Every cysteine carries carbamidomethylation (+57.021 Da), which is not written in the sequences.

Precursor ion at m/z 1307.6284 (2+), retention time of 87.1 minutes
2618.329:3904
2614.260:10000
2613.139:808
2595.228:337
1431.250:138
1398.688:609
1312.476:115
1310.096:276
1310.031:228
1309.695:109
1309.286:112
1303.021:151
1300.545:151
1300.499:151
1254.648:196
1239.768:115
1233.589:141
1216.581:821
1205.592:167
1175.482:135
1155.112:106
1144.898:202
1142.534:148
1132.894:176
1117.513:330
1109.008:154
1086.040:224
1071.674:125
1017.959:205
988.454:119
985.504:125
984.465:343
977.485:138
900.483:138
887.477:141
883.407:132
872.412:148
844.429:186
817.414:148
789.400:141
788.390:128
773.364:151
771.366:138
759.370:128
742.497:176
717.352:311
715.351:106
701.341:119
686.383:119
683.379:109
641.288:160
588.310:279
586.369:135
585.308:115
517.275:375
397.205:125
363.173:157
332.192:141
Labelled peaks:
| m/z | ion |
|---|---|
| 397.205 | y3 |
| 883.407 | y8 |
| 984.465 | y9 |
| 1398.688 | y13 |
| 332.192 | b3 |
| 517.275 | b5 |
| 588.310 | b6 |
| 717.352 | b7 |
| 788.390 | b8 |
| 1117.513 | b11 |
| 1216.581 | b12 |
| 771.366 | b8-NH3 |
| 2614.260 | parent |
Candidate: AFLNAAEAVDDVPFGITSNDAVYSK (confidence 90%)
PTMs: none
Calculated mass: 2613.2599 Da
Precursor mass error: -6.7 ppm
Intensity explained: 55%
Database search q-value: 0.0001
Protein: Protein disulfide-isomerase (LOC110493653, A0A8K9WW86)

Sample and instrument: Protein digestion was performed with trypsin. Spectra were acquired on timsTOF Pro.